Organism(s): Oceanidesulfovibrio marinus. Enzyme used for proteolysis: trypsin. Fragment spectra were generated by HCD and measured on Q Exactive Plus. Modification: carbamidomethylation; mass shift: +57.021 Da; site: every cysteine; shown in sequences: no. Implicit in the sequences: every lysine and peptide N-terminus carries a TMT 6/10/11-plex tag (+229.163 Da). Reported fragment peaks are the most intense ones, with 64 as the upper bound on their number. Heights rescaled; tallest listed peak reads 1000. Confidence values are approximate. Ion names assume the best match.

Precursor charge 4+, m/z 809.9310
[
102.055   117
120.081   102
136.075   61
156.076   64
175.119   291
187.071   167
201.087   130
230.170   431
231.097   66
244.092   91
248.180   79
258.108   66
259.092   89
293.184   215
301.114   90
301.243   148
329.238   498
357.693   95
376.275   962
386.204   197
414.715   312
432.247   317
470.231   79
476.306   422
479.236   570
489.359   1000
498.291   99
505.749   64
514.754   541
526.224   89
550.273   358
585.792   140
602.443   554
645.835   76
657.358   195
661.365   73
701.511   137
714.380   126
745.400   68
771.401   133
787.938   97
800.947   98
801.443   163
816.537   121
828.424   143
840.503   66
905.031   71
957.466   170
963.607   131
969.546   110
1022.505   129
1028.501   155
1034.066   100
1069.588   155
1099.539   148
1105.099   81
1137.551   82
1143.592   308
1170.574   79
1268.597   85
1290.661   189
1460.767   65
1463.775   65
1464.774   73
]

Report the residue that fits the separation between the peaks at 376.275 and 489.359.
With a residue mass of 113.084, leucine or isoleucine (L/I) matches the gap of 113.084.

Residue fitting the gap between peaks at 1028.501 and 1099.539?
The peaks are 71.038 apart, matching alanine (A) with residue mass 71.037.

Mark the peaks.
376.275 -> y1, 489.359 -> y2, 602.443 -> y3, 701.511 -> y4, 816.537 -> y5, 963.607 -> y6, 840.503 -> y10²⁺, 905.031 -> y11²⁺, 969.546 -> y12²⁺, 1034.066 -> y13²⁺, 1069.588 -> y14²⁺, 1105.099 -> y15²⁺, 432.247 -> b2, 657.358 -> b5, 714.380 -> b6, 771.401 -> b7, 828.424 -> b8, 957.466 -> b9, 1028.501 -> b10, 1099.539 -> b11, 1170.574 -> b12, 1022.505 -> b17²⁺, 1137.551 -> b19²⁺, 1268.597 -> b21²⁺, 187.071 -> internal GE, 201.087 -> internal EA, 231.097 -> internal TE, 244.092 -> internal GGE, 258.108 -> internal GEA, 259.092 -> internal EE, 301.114 -> internal GGGE, 102.055 -> Imm-E, 120.081 -> Imm-F, 230.170 -> intact tag

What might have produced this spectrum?
AMPGAGGGEAAAEEEEKTEFDVILK
Match confidence: 0.99

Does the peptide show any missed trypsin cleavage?
Total missed: 1 (after K17).

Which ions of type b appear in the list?
b2, b5, b6, b7, b8, b9, b10, b11, b12, b17, b19 and b21.